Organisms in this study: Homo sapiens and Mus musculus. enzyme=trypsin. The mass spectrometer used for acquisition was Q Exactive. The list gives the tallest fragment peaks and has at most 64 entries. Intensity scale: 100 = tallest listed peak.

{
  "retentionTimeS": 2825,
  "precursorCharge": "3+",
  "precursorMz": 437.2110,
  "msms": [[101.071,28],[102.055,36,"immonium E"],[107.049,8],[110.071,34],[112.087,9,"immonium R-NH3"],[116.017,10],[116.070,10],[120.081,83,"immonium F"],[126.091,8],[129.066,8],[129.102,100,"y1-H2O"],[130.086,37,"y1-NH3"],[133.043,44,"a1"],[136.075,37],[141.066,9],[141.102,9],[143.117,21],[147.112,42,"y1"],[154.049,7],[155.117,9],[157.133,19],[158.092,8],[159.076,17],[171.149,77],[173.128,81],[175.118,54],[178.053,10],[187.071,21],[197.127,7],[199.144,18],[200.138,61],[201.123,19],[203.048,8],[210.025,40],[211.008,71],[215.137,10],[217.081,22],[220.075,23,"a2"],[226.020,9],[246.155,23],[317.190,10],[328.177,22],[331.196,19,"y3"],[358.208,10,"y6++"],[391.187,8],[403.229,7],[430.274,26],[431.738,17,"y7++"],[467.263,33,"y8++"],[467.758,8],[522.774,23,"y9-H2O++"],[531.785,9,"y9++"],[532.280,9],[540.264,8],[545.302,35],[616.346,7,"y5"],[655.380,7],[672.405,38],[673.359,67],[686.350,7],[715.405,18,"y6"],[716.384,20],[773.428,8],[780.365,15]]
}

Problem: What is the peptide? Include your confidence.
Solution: C(+57.02)SEAFVREPSK - very high